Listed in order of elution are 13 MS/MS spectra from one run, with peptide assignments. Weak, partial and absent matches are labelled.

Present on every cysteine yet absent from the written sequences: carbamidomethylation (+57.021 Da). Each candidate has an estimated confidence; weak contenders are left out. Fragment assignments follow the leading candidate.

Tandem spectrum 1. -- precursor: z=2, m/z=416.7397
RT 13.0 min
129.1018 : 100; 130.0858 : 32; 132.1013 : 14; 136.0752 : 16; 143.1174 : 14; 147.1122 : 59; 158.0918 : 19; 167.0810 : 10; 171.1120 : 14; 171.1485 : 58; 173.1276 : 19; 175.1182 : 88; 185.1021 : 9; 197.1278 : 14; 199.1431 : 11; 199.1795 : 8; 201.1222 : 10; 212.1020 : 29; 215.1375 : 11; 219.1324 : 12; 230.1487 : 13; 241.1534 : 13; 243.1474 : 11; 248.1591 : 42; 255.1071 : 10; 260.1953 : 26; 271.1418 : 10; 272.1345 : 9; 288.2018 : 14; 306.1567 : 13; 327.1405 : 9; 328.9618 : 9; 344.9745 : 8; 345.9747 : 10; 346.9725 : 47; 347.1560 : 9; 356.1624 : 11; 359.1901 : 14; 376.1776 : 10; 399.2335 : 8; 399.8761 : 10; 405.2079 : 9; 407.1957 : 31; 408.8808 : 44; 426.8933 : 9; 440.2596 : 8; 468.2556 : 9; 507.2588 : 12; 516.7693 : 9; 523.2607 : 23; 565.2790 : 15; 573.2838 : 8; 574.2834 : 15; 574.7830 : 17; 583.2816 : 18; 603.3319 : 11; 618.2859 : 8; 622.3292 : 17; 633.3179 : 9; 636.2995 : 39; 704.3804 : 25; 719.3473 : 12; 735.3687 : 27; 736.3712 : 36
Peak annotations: 129.1018 y1-18; 130.0858 y1-17; 147.1122 y1; 230.1487 b2; 260.1953 y2; 573.2838 b5; 603.3319 y5; 704.3804 y6
Top candidate: KTIDDLK
ID confidence: uncertain
Observed mass: 831.465 Da

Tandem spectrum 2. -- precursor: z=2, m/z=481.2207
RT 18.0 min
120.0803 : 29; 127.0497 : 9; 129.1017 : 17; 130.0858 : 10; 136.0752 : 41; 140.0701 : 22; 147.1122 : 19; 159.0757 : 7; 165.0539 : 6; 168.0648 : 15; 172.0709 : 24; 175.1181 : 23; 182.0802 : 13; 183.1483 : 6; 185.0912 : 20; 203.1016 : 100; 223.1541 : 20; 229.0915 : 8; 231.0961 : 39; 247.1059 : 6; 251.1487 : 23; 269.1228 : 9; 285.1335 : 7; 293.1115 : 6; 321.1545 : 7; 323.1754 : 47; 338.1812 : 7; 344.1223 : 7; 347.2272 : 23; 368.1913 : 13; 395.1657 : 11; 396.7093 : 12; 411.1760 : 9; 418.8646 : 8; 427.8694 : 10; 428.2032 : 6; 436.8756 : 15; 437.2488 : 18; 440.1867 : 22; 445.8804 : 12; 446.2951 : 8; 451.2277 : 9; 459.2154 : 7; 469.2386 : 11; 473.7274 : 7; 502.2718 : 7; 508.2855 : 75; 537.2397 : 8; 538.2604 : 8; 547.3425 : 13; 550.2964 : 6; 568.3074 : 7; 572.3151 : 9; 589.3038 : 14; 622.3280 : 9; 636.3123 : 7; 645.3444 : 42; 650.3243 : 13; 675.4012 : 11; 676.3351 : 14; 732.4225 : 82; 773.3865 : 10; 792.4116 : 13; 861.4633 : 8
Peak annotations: 136.0752 imm Y; 182.0802 y1; 223.1541 a2; 251.1487 b2; 293.1115 y2-17; 538.2604 b5
Top candidate: HLTEGNQY
ID confidence: uncertain
Observed mass: 960.427 Da

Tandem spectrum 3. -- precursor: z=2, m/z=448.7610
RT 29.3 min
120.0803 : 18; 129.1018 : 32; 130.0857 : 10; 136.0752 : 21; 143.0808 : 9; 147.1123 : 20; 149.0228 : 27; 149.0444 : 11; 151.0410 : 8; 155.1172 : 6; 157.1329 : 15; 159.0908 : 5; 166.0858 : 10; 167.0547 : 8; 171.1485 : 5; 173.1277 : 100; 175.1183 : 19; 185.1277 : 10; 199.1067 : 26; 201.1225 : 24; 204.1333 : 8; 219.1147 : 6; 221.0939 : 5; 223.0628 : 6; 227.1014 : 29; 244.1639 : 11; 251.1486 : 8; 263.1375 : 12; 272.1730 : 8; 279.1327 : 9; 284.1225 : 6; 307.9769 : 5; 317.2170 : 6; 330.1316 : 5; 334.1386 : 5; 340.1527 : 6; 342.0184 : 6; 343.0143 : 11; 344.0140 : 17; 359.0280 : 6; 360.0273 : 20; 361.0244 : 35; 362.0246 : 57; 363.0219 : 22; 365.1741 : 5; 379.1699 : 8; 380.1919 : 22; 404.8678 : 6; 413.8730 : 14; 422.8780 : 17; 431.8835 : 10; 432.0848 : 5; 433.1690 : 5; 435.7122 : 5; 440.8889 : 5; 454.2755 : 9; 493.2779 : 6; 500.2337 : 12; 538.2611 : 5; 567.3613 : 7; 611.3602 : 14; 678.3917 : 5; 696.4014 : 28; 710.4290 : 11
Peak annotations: 129.1018 y1-18; 130.0857 y1-17; 147.1123 y1; 173.1277 a2; 201.1225 b2; 204.1333 y2; 317.2170 y3; 380.1919 internal ELH; 454.2755 y4; 493.2779 internal ELHI; 567.3613 y5; 678.3917 y6-18; 696.4014 y6
Top candidate: TVELHIGK
ID confidence: secure
Elemental formula: C40H69N11O12 | Mass error: -5.9 ppm | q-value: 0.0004 | Source protein: Myosin-binding protein C, fast-type (Mybpc2, Q5XKE0) | Observed mass: 895.507 Da | Peptide ends: one end was not made by the enzyme

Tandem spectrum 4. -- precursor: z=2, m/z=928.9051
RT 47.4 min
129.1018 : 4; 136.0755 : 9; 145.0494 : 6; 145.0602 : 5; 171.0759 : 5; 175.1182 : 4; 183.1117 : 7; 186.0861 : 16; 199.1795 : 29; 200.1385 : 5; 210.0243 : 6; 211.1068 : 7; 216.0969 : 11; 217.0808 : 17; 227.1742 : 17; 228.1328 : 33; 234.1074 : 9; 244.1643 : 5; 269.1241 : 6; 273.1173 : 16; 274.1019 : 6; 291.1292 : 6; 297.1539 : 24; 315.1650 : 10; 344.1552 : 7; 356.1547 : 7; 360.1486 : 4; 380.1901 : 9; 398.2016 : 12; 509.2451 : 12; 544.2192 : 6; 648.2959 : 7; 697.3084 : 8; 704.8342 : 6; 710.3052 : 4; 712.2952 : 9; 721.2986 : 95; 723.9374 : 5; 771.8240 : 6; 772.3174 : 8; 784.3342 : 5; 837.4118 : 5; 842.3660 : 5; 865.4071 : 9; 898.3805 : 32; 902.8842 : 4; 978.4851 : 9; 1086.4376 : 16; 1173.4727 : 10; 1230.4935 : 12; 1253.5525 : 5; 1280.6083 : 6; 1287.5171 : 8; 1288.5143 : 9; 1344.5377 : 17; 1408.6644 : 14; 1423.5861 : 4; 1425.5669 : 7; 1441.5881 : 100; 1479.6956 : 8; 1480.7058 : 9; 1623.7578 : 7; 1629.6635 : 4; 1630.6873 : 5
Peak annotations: 136.0755 imm Y; 145.0602 internal GS; 175.1182 y1; 200.1385 a2; 211.1068 b2-17; 228.1328 b2; 269.1241 internal PGGG; 297.1539 b3-18; 315.1650 b3; 356.1547 internal PGGGS; 398.2016 b4-18; 509.2451 y5; 697.3084 y7; 712.2952 y17-18^2+; 721.2986 y17^2+; 771.8240 y18^2+; 784.3342 y8; 898.3805 y10; 1086.4376 y12; 1173.4727 y13; 1230.4935 y14; 1287.5171 y15; 1288.5143 y15 M+1; 1344.5377 y16; 1423.5861 y17-18; 1441.5881 y17; 1629.6635 y19
Top candidate: LNSTPGGGSGMGGSGMGGYGR
ID confidence: secure
Elemental formula: C73H117N25O28S2 | Mass error: +0.8 ppm | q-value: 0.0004 | Source protein: Heterogeneous nuclear ribonucleoprotein H3 (Hnrnph3, D3Z3N4) | Observed mass: 1855.796 Da | Peptide ends: one end was not made by the enzyme

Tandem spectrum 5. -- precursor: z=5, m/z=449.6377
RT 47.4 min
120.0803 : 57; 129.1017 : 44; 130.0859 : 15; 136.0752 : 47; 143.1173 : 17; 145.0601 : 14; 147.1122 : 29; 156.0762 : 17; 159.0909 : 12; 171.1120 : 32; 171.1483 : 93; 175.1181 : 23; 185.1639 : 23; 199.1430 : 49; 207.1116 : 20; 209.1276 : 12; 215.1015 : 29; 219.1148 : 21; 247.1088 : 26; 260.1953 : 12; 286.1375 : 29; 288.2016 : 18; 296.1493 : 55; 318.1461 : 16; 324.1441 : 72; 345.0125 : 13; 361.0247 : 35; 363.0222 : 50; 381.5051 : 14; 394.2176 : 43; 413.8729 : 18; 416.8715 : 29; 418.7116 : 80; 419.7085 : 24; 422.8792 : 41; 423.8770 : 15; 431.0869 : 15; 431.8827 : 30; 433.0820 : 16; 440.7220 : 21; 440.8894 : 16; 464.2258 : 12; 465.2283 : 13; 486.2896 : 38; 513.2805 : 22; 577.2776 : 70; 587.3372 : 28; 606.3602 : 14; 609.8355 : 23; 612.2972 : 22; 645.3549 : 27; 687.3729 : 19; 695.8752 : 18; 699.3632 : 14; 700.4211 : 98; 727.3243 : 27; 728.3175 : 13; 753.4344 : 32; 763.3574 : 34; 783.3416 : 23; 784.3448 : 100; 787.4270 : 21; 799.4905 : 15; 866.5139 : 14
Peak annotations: 120.0803 imm F; 145.0601 b2; 175.1181 y1; 288.2016 y2; 609.8355 y11^2+; 645.3549 y12^2+; 695.8752 y13^2+; 753.4344 y6; 866.5139 y7
Top candidate: SGFAHVSAPTAGGTHITQVHIR
ID confidence: probable
Elemental formula: C98H154N32O29 | Mass error: -1.7 ppm | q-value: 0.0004 | Source protein: Proline rich 33 (Prr33, A0A571BD03) | Observed mass: 2243.152 Da | Peptide ends: one end was not made by the enzyme

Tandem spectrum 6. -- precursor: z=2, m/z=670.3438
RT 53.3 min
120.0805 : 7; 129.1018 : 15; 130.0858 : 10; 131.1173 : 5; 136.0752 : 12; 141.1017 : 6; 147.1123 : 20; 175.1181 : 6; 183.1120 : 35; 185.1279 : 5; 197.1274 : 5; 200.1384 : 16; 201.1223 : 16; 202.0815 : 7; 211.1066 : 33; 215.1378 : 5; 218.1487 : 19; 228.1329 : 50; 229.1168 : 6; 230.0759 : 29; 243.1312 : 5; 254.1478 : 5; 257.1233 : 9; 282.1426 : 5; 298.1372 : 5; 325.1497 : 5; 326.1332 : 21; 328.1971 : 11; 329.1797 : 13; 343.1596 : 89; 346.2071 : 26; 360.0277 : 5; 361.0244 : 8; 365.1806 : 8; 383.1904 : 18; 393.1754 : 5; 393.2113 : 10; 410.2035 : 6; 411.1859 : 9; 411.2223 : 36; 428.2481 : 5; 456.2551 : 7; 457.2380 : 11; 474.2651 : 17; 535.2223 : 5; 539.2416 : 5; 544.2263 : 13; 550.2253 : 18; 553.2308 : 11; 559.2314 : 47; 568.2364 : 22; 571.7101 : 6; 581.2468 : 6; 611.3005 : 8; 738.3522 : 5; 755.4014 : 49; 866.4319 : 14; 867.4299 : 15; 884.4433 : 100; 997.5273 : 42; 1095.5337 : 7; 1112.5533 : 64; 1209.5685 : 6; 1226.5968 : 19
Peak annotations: 129.1018 y1-18; 130.0858 y1-17; 147.1123 y1; 185.1279 internal AL; 200.1384 a2; 201.1223 y2-17; 202.0815 internal ND-28; 211.1066 b2-17; 215.1378 internal LE-28; 218.1487 y2; 228.1329 b2; 229.1168 internal DL; 230.0759 internal ND; 243.1312 internal LE; 257.1233 internal QQ; 282.1426 internal D[-18.0106]AL; 325.1497 b3-18; 326.1332 b3-17; 328.1971 y3-18; 329.1797 y3-17; 343.1596 b3; 346.2071 y3; 410.2035 internal D[-18.0106]ALQ; 411.1859 internal LED[-18.0106]A; 456.2551 y4-18; 457.2380 y4-17; 474.2651 y4; 755.4014 y7; 884.4433 y8; 997.5273 y9; 1095.5337 y10-17; 1112.5533 y10; 1209.5685 y11-17; 1226.5968 y11
Top candidate: LNDLED[-18.0106]ALQQAK
ID confidence: probable
Elemental formula: C57H94N16O21 | Mass error: -3.7 ppm | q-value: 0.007 | Source protein: Keratin, type II cytoskeletal 1 (KRT1, P04264) | Observed mass: 1338.673 Da

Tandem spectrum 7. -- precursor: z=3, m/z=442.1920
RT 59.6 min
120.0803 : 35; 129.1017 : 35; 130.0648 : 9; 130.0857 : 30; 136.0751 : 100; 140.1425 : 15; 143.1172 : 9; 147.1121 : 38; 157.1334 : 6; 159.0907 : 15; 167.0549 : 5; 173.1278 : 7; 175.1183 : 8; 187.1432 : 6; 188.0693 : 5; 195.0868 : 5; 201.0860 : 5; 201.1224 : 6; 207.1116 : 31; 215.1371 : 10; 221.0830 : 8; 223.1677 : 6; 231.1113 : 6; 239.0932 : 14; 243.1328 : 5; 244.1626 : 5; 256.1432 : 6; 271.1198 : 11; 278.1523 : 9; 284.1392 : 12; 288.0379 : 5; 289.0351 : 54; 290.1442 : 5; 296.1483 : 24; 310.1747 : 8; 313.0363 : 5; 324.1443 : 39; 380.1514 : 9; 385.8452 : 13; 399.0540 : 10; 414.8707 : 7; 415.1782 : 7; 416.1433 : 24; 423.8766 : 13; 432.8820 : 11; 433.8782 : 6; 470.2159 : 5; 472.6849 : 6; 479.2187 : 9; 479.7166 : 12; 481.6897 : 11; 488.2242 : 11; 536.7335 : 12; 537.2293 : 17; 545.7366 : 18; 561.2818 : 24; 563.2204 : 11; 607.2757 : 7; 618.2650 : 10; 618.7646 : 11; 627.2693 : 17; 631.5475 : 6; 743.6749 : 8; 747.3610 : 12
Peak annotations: 129.1017 y1-18; 130.0857 y1-17; 136.0751 imm Y; 147.1121 y1; 207.1116 a2; 310.1747 y2; 479.2187 y8-18^2+; 488.2242 y8^2+; 536.7335 y9-18^2+; 537.2293 y9-17^2+; 545.7366 y9^2+; 618.2650 y10-18^2+; 618.7646 y10-18^2+ M+1; 627.2693 y10^2+
Top candidate: AYDLQSDAIYK, carrying a calcium ion in place of two protons (+37.947 Da) at an undetermined site
ID confidence: probable
Source protein: Nebulin (Neb, A0A571BF58) | Observed mass: 1323.554 Da

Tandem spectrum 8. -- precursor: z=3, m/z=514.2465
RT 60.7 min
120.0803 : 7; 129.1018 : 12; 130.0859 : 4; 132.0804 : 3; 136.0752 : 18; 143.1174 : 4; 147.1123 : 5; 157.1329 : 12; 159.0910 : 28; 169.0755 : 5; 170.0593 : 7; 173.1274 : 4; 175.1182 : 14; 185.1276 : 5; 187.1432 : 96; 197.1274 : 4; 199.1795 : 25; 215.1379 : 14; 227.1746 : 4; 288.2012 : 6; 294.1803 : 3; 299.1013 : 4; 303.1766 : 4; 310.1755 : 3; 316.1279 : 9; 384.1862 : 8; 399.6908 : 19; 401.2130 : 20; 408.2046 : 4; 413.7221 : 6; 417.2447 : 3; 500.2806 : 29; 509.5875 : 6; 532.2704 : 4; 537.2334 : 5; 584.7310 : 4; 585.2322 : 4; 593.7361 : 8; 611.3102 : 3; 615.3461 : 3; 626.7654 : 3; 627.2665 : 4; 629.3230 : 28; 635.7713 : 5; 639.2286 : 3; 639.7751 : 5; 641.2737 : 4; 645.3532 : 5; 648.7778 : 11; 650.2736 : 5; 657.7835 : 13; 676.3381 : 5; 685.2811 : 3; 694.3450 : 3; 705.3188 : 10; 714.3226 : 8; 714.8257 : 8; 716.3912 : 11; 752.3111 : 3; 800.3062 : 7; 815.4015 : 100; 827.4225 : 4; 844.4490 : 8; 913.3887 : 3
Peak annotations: 129.1018 y1-18; 130.0859 y1-17; 136.0752 imm Y; 147.1123 y1; 199.1795 a2; 227.1746 b2; 310.1755 y2; 648.7778 y11-18^2+; 657.7835 y11^2+; 676.3381 y5; 705.3188 y12-18^2+; 714.3226 y12^2+; 714.8257 y12^2+ M+1
Top candidate: LLGSIDIDHTQYK and a calcium ion in place of two protons (+37.947 Da), position not fixed by the fragments
ID confidence: uncertain
Observed mass: 1539.718 Da

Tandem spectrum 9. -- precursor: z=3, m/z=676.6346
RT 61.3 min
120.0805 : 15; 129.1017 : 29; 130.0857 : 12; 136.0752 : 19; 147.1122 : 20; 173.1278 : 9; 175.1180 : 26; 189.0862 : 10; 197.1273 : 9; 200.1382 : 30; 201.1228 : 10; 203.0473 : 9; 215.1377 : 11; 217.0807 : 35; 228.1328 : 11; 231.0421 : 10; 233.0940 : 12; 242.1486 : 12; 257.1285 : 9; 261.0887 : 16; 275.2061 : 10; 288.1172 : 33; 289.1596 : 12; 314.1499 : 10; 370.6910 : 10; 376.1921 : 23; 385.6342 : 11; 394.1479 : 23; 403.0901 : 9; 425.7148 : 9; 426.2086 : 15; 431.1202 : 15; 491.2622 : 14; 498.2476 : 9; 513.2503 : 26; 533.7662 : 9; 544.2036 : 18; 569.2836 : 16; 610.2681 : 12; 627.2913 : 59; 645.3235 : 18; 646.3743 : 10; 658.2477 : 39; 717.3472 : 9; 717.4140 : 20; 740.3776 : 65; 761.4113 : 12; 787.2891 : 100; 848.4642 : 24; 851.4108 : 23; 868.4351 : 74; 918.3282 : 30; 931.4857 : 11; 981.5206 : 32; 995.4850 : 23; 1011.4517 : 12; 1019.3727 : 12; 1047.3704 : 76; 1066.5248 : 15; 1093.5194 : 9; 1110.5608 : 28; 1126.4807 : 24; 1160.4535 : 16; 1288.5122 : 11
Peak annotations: 175.1180 y1; 200.1382 internal LN-28; 228.1328 internal LN; 233.0940 internal EM-28; 242.1486 internal IQ; 257.1285 y4^2+; 261.0887 internal EM; 289.1596 y2; 314.1499 y5^2+; 370.6910 y6^2+; 376.1921 y3; 425.7148 y7-18^2+; 426.2086 y7-17^2+; 431.1202 b4; 491.2622 y8^2+; 513.2503 y4; 544.2036 b5; 610.2681 y5-17; 627.2913 y5; 658.2477 b6; 740.3776 y6; 787.2891 b7; 851.4108 y7-17; 868.4351 y7; 918.3282 b8; 981.5206 y8; 1019.3727 a9; 1047.3704 b9; 1110.5608 y9; 1160.4535 b10; 1288.5122 b11
Top candidate: M[+15.9949]EGD[-18.0106]LNEMEIQLNHSNR
ID confidence: favoured
Close rivals: M[+15.9949]E[-18.0106]GDLNEMEIQLNHSNR - outside chance
Same sequence; the site is what is uncertain.
Observed mass: 2026.882 Da

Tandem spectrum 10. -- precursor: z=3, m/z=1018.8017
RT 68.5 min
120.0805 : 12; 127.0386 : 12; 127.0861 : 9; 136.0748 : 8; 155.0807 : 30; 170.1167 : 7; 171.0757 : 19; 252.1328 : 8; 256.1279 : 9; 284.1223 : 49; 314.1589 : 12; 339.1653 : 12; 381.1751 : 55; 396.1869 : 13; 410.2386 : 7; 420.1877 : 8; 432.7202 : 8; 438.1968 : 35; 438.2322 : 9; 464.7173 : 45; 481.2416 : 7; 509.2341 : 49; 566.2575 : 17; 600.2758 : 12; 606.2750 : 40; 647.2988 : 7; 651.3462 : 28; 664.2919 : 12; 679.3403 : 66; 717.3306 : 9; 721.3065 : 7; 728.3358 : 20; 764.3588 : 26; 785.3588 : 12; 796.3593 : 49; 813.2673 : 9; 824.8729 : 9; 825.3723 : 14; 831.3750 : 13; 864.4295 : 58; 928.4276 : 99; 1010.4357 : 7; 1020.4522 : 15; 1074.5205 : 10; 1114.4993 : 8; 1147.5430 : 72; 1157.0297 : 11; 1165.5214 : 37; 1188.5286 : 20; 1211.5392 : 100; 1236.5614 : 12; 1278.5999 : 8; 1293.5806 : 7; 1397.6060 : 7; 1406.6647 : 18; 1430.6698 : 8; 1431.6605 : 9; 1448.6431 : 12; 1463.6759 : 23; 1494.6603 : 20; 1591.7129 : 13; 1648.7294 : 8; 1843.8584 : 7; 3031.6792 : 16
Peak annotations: 120.0805 imm F; 127.0861 internal GP-28; 155.0807 internal GP; 171.0757 internal P[+15.9949]G; 252.1328 internal GPP; 284.1223 internal PGE; 339.1653 internal PP[+15.9949]GA; 381.1751 internal P[+15.9949]GPP[+15.9949]; 396.1869 internal P[+15.9949]GPQ; 410.2386 a5; 432.7202 y10-64^2+; 438.1968 internal P[+15.9949]GPP[+15.9949]G; 438.2322 b5; 464.7173 y10^2+; 509.2341 internal P[+15.9949]GPP[+15.9949]GA; 600.2758 internal P[+15.9949]GPQGF; 606.2750 y13^2+; 651.3462 a8; 679.3403 b8; 717.3306 y7; 764.3588 y17-64^2+; 796.3593 y17^2+; 824.8729 y18^2+; 825.3723 y18^2+ M+1; 831.3750 y9; 864.4295 y10-64; 928.4276 y10; 1074.5205 b12; 1114.4993 y12; 1147.5430 y13-64; 1188.5286 y25^2+; 1211.5392 y13; 1278.5999 b14; 1397.6060 y15; 1406.6647 b15; 1430.6698 y16-64; 1463.6759 b16; 1494.6603 y16; 1591.7129 y17; 1648.7294 y18; 1843.8584 b20
Top candidate: GLP[+15.9949]GPP[+15.9949]GAP[+15.9949]GPQGFQGPPGEPGEPGGSGPM[+15.9949]GPR
ID confidence: outside chance
Close rivals: GLP[+15.9949]GPP[+15.9949]GAP[+15.9949]GPQGFQGPPGEPGEPGGSGP[+15.9949]MGPR - outside chance; GLP[+15.9949]GPP[+15.9949]GAP[+15.9949]GPQGFQGPPGEPGEPGGSGPMGP[+15.9949]R - outside chance
Same sequence; the site is what is uncertain.
Observed mass: 3053.383 Da

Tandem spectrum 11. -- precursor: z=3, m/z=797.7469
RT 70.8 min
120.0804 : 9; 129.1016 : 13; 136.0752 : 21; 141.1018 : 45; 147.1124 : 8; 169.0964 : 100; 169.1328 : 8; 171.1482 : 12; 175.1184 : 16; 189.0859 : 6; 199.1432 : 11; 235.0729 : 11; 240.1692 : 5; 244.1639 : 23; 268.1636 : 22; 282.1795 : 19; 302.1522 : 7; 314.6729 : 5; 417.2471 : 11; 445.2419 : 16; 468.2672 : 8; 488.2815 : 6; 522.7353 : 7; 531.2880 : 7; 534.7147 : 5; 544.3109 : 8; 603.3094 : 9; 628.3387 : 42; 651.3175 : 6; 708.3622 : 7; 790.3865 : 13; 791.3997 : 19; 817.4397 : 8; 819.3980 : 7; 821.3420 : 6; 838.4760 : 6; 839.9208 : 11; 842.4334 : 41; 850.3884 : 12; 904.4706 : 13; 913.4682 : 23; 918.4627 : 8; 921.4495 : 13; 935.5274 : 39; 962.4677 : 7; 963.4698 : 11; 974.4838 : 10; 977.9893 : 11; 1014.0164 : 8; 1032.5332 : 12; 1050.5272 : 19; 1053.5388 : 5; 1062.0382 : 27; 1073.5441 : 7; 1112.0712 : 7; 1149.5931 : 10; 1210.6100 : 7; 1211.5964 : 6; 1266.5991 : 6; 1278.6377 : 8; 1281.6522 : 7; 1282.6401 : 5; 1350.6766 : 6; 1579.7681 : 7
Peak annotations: 129.1016 y1-18; 136.0752 imm Y; 141.1018 a2; 147.1124 y1; 169.0964 b2; 240.1692 a3; 244.1639 y2; 268.1636 b3; 282.1795 internal PAL; 445.2419 internal PALY; 544.3109 internal PALYV; 708.3622 y20^3+; 790.3865 y15^2+; 839.9208 y16^2+; 842.4334 y8; 913.4682 y9; 921.4495 y17^2+; 977.9893 y18^2+; 1050.5272 y10; 1062.0382 y20^2+; 1149.5931 y11; 1278.6377 y12; 1579.7681 y15
Top candidate: APVPALYVTEAEVHAPASQSQPK picked at isotope +1
ID confidence: secure
Elemental formula: C107H168N28O34 | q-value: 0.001 | Observed mass: 2390.219 Da (M+1 peak)

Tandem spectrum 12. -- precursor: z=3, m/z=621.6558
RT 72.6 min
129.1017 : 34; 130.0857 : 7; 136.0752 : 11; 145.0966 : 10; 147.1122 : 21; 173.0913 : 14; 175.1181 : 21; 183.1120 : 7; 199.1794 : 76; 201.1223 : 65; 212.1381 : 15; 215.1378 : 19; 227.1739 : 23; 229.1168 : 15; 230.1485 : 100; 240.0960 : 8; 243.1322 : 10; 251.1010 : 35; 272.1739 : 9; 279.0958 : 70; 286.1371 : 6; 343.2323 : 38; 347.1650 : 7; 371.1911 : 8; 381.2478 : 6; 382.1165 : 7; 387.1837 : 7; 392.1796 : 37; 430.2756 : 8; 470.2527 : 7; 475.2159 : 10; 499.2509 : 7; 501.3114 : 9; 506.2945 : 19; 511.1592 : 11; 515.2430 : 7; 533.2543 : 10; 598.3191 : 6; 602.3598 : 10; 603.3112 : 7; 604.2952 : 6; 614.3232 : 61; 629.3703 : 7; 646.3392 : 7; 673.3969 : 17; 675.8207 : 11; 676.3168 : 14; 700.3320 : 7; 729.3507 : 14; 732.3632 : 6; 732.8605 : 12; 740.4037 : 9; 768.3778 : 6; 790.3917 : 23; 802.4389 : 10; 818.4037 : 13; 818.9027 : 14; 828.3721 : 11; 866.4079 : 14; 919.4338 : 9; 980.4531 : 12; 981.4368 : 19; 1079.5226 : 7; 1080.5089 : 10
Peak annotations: 175.1181 y1; 199.1794 a2; 227.1739 b2; 286.1371 internal IGD; 347.1650 y3; 371.1911 internal GDVV; 381.2478 b4-18; 614.3232 y6; 676.3168 y13^2+; 729.3507 y7; 732.8605 y14^2+; 768.3778 y15^2+; 818.9027 y16^2+; 866.4079 y8; 981.4368 y9; 1080.5089 y10
Top candidate: LITAIGDVVN[+0.9840]HDPAVGDR
ID confidence: probable
Elemental formula: C80H131N23O28 | Mass error: -4.2 ppm | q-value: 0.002 | Source protein: Glycogen phosphorylase, muscle form (Pygm, Q9WUB3) | Observed mass: 1861.946 Da

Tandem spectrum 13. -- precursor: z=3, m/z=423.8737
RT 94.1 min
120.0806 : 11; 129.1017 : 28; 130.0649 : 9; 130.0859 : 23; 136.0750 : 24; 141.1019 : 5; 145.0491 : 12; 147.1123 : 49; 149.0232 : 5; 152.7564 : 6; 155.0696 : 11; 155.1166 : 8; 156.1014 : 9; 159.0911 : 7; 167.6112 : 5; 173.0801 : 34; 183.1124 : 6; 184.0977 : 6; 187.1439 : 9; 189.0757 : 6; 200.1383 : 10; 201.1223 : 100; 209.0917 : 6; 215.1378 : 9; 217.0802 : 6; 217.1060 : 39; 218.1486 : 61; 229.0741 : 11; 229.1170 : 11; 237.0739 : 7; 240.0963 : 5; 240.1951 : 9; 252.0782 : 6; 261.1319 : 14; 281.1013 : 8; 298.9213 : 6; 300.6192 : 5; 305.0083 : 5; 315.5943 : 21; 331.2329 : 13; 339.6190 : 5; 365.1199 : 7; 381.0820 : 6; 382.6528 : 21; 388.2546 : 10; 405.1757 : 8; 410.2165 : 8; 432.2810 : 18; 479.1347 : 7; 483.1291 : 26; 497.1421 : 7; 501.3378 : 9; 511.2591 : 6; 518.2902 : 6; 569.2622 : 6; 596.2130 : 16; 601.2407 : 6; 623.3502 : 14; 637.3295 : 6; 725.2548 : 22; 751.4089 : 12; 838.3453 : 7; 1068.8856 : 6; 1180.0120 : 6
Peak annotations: 129.1017 y1-18; 130.0859 y1-17; 147.1123 y1; 200.1383 y2-18; 201.1223 a2; 218.1486 y2; 229.1170 b2; 331.2329 y3; 432.2810 y4; 483.1291 b4; 497.1421 internal D[+23.9581]DLE; 596.2130 b5; 725.2548 b6; 838.3453 b7
Top candidate: DIDDLELTLAK with an aluminium ion in place of three protons (+23.958 Da) (unlocalised)
ID confidence: probable
Observed mass: 1268.599 Da

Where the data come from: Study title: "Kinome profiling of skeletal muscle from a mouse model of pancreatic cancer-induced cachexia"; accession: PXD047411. Source species: Mus musculus. The study examines how pancreatic cancer-induced cachexia changes the active kinome of skeletal muscle. Mice received orthotopic pancreatic cancer cells or a sham surgery. Quadriceps muscle was collected when tumour-bearing mice showed cachexia and was profiled by kinase inhibitor bead enrichment and LC-MS/MS. Sample conditions: strain: C57BL/6J; material: quadriceps muscle; extract: multiplexed kinase inhibitor bead enrichment. Cleaved with trypsin. Fragmentation was carried out by HCD, with Q Exactive HF as the instrument.